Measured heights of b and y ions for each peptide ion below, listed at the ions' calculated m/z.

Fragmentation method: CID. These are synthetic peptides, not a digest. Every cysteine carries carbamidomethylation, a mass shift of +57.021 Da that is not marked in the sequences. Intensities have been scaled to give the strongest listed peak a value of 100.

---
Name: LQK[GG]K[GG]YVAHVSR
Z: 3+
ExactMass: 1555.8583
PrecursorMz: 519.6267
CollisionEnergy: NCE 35
mz_array: [175.119, 242.150, 242.648, 249.643, 262.151, 285.161, 334.696, 361.219, 363.716, 416.227, 445.248, 484.288, 494.782, 498.278, 530.301, 537.296, 569.315, 598.830, 648.365, 658.365, 668.384, 691.881, 722.394, 726.426, 831.447, 889.489, 988.557, 1059.595]
intensity_array: [4, 14, 1, 12, 8, 12, 5, 17, 1, 7, 4, 16, 17, 37, 3, 25, 42, 9, 9, 100, 14, 4, 11, 5, 5, 1, 3, 1]
annotation: ["y1", "b2", "b3 2+", "y4 2+", "y2", "y5 2+", "y6 2+", "y3", "b4 2+", "y7 2+", "b5 2+", "b3", "b6 2+", "y4", "b7 2+", "y8 2+", "y5", "b8 2+", "b9 2+", "y9 2+", "y6", "b10 2+", "y10 2+", "b4", "y7", "b5", "b6", "b7"]

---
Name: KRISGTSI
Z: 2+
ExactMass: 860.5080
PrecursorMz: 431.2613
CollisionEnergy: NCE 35
mz_array: [132.102, 219.134, 285.203, 320.182, 322.198, 365.714, 367.214, 398.287, 464.235, 485.319, 542.341, 577.319, 643.389, 730.421, 733.420]
intensity_array: [17, 72, 17, 6, 22, 100, 11, 17, 6, 8, 11, 14, 39, 25, 25]
annotation: ["y1", "y2", "b2", "y3", "b6 2+", "b7 2+", "y7 2+", "b3", "y5", "b4", "b5", "y6", "b6", "b7", "y7"]

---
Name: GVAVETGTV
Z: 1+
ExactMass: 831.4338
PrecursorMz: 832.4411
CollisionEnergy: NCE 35
mz_array: [327.203, 377.203, 456.245, 506.246, 557.293, 605.314, 614.314, 676.351, 715.362]
intensity_array: [4, 4, 30, 25, 36, 21, 36, 13, 100]
annotation: ["b4", "y4", "b5", "y5", "b6", "y6", "b7", "y7", "b8"]

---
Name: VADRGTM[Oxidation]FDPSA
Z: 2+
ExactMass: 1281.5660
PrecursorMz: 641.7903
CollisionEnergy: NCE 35
mz_array: [274.140, 300.659, 389.167, 442.241, 499.262, 505.224, 536.235, 553.750, 556.737, 592.256, 597.266, 600.310, 683.271, 747.345, 784.318, 841.340, 894.414, 1009.441]
intensity_array: [44, 6, 7, 3, 1, 8, 3, 6, 9, 2, 39, 9, 2, 12, 2, 4, 25, 100]
annotation: ["y3", "b6 2+", "y4", "b4", "b5", "b9 2+", "y5", "b10 2+", "y10 2+", "y11 2+", "b11 2+", "b6", "y6", "b7", "y7", "y8", "b8", "b9"]

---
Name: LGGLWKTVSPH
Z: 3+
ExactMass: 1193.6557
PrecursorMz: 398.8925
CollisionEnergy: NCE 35
mz_array: [156.077, 171.113, 228.134, 253.130, 270.642, 328.200, 334.690, 340.162, 341.218, 378.724, 428.258, 439.230, 484.272, 512.782, 520.300, 527.298, 540.278, 541.293, 655.393, 756.440]
intensity_array: [6, 10, 2, 3, 4, 3, 3, 11, 6, 4, 16, 5, 5, 50, 1, 5, 11, 100, 6, 1]
annotation: ["y1", "b2", "b3", "y2", "y5 2+", "b6 2+", "y6 2+", "y3", "b4", "b7 2+", "b8 2+", "y4", "y8 2+", "y9 2+", "b10 2+", "b5", "y5", "y10 2+", "b6", "b7"]

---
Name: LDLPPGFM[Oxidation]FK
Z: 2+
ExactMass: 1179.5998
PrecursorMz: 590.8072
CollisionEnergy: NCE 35
mz_array: [229.118, 342.202, 371.683, 420.210, 439.255, 441.217, 476.752, 645.307, 740.398, 742.359, 839.412, 887.433, 952.496]
intensity_array: [5, 18, 3, 91, 6, 2, 58, 2, 1, 33, 100, 1, 5]
annotation: ["b2", "b3", "y6 2+", "y7 2+", "b4", "y3", "y8 2+", "y5", "b7", "y6", "y7", "b8", "y8"]

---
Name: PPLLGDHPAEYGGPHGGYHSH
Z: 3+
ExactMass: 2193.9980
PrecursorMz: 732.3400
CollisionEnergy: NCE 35
mz_array: [243.109, 300.630, 308.197, 329.141, 365.698, 380.168, 397.670, 414.224, 421.281, 446.196, 449.743, 474.707, 478.302, 503.218, 514.264, 543.231, 584.750, 593.329, 595.796, 600.253, 624.306, 649.271, 652.817, 657.274, 684.789, 701.344, 769.873, 794.333, 798.384, 801.845, 826.894, 827.441, 859.359, 887.869, 891.386, 898.478, 908.426, 944.411, 948.407, 976.956, 1000.954, 1005.429, 1020.472, 1027.521, 1049.480, 1168.492, 1190.584, 1247.605, 1297.534, 1304.627, 1368.572, 1465.624]
intensity_array: [12, 3, 8, 2, 8, 8, 3, 2, 16, 11, 23, 8, 12, 11, 22, 2, 31, 98, 14, 11, 24, 11, 26, 52, 23, 36, 23, 17, 9, 72, 19, 12, 9, 35, 13, 12, 19, 8, 13, 100, 26, 22, 91, 24, 17, 11, 7, 13, 4, 8, 10, 6]
annotation: ["y2", "y5 2+", "b3", "y6 2+", "b7 2+", "y3", "y7 2+", "b8 2+", "b4", "y8 2+", "b9 2+", "y9 2+", "b5", "y10 2+", "b10 2+", "y4", "y11 2+", "b6", "b11 2+", "y5", "b12 2+", "y12 2+", "b13 2+", "y6", "y13 2+", "b14 2+", "b15 2+", "y7", "b16 2+", "y15 2+", "b17 2+", "b8", "y16 2+", "y17 2+", "y8", "b9", "b18 2+", "y18 2+", "y9", "b19 2+", "y19 2+", "y10", "b20 2+", "b10", "y20 2+", "y11", "b11", "b12", "y12", "b13", "y13", "y14"]

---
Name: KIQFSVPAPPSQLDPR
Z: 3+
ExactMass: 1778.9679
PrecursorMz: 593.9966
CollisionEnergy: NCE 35
mz_array: [272.172, 387.199, 400.737, 436.255, 455.243, 484.782, 500.283, 517.313, 533.308, 539.288, 576.824, 604.345, 628.341, 632.338, 640.854, 697.396, 703.414, 705.872, 715.373, 754.909, 812.426, 871.504, 909.479]
intensity_array: [56, 3, 4, 5, 100, 20, 3, 1, 2, 21, 5, 2, 1, 3, 3, 7, 21, 1, 2, 45, 17, 72, 10]
annotation: ["y2", "y3", "b7 2+", "b8 2+", "y8 2+", "b9 2+", "y4", "b4", "b10 2+", "y10 2+", "b11 2+", "b5", "y5", "y12 2+", "b12 2+", "b13 2+", "b6", "y13 2+", "y6", "b14 2+", "y7", "b8", "y8"]

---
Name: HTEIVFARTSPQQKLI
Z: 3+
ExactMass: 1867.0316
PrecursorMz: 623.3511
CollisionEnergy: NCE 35
mz_array: [239.114, 245.186, 373.281, 477.761, 481.241, 528.285, 535.819, 571.801, 580.309, 644.872, 684.357, 694.406, 726.451, 727.377, 748.386, 750.948, 812.434, 813.483, 815.470, 865.994, 868.976, 1142.595]
intensity_array: [6, 5, 5, 2, 3, 2, 5, 8, 100, 2, 11, 6, 5, 3, 48, 9, 32, 5, 31, 29, 3, 2]
annotation: ["b2", "y2", "y3", "b8 2+", "b4", "b9 2+", "y9 2+", "b10 2+", "b5", "y11 2+", "b12 2+", "y12 2+", "y6", "b6", "b13 2+", "y13 2+", "b14 2+", "y7", "y14 2+", "y15 2+", "b15 2+", "b10"]

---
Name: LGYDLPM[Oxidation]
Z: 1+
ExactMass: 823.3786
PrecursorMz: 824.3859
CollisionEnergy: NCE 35
mz_array: [263.106, 376.190, 449.203, 491.217, 562.287, 654.280, 659.340]
intensity_array: [100, 9, 7, 3, 37, 3, 9]
annotation: ["y2", "y3", "b4", "y4", "b5", "y5", "b6"]